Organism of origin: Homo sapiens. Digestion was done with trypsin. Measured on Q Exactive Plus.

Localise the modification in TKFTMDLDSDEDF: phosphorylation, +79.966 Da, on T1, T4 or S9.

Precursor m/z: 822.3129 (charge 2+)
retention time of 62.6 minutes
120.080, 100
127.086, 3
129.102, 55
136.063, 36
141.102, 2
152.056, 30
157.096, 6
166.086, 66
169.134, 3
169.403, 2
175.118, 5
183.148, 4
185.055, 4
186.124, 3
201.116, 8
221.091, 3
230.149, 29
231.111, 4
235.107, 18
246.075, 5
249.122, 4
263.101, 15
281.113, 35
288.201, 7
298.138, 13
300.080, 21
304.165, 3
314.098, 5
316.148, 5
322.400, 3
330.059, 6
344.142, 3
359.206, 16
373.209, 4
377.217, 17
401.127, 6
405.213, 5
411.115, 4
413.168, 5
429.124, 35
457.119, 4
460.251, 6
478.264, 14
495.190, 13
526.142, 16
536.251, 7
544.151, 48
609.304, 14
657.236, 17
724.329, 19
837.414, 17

The peptide is TKFTMDLDS(+79.97)DEDF, with the modification on S9. Take b4 at 478.264, b6 at 724.329 and b7 at 837.414: this evidence fits S9 and not T4. For b2 at 230.149, b6 at 724.329 and b7 at 837.414, S9 gives a match and placement on T1 gives none.

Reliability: 99%
Fragment ions: 120.08 imm. F, 166.09 y1, 230.15 b2, 231.11 int. FT-H2O, 249.12 int. FT, 263.10 y2-H2O, 281.11 y2, 344.14 int. DLD, 359.21 b3-H2O, 377.22 b3, 460.25 b4-H2O, 478.26 b4, 495.19 int. FTMD, 609.30 b5, 724.33 b6, 837.41 b7